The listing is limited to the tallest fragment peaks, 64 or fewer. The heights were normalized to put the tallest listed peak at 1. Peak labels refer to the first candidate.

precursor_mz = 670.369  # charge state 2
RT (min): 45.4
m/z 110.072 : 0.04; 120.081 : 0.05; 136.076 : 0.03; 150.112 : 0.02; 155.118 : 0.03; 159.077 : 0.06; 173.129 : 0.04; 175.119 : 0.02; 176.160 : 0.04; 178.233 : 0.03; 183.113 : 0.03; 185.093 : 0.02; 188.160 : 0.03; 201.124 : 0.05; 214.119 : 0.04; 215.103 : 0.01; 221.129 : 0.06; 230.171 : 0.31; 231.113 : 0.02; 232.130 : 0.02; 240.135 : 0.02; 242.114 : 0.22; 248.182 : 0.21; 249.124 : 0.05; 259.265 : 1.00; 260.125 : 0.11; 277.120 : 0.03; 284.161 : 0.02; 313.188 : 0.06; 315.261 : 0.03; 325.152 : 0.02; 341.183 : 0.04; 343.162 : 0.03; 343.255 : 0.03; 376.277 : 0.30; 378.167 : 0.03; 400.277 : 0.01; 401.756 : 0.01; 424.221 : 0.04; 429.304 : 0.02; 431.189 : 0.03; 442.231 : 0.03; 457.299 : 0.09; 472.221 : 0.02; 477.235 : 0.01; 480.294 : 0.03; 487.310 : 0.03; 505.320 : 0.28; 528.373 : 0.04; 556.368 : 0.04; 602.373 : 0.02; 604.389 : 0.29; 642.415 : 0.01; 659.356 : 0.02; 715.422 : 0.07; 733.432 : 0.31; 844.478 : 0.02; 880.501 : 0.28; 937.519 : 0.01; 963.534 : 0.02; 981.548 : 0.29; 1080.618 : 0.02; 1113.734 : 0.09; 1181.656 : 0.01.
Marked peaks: 120.081: imm(F), 159.077: b2, 173.129: internal-TV-CO, 183.113: internal-TV-H2O, 201.124: internal-TV, 221.129: internal-TF-CO, 230.171: intact tag, 231.113: internal-TF-H2O, 232.130: a3, 242.114: b3-H2O, 249.124: internal-TF, 260.125: b3, 277.120: internal-FE, 341.183: b4-H2O, 376.277: y1, 378.167: internal-TFE, 442.231: b5-H2O, 477.235: internal-VTFE, 487.310: y2-H2O, 505.320: y2, 604.389: y3, 715.422: y4-H2O, 733.432: y4, 880.501: y5, 963.534: y6-H2O, 981.548: y6, 1080.618: y7, 1181.656: y8
Possible identities:
#1 TGTVTFEVEK[TMT6plex] (confidence 99%)
Modified residues: a TMT 6/10/11-plex tag on K10 | Molecular formula: C57[13C]4H99N12[15N]O20 | Calculated mass: 1338.7234 Da | Intensity explained: 58% | Cleavages seen: 8 of 9 | Organism: Bacillus subtilis | Neutral mass: 1338.723 Da | Residues the ladder does not order: T1-G2

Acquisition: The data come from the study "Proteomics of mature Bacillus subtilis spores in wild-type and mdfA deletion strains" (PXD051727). Material from Bacillus subtilis PY79 was analysed. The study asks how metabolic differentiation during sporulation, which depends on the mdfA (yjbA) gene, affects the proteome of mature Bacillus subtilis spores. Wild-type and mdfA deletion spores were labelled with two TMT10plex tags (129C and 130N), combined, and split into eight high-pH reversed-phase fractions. Sample conditions: strain: PY79; material: mature spores; extract: high pH reversed-phase peptide fraction; fraction: 4. Proteins were digested with trypsin. Spectra were acquired on Orbitrap Fusion.